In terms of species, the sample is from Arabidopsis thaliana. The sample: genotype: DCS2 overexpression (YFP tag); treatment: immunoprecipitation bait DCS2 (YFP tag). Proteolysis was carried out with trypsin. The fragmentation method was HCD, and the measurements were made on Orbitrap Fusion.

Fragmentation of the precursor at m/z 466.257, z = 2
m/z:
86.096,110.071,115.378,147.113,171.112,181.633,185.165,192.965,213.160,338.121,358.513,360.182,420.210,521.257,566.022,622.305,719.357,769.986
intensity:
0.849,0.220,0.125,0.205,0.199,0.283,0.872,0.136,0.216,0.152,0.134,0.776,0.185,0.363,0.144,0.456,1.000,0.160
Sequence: VIPTTSGEK
ID confidence: very strong
Modifications: none
Calculated monoisotopic mass: 930.5022 Da
Explained intensity: 76%
Taxon: Arabidopsis thaliana
Neutral mass: 930.499 Da
Interpreted peaks: {"y7": 719.357, "a2": 185.165, "immonium L/I": 86.096, "y7++": 360.182, "y6": 622.305, "y5": 521.257, "b2": 213.160, "y1": 147.113, "y4": 420.210}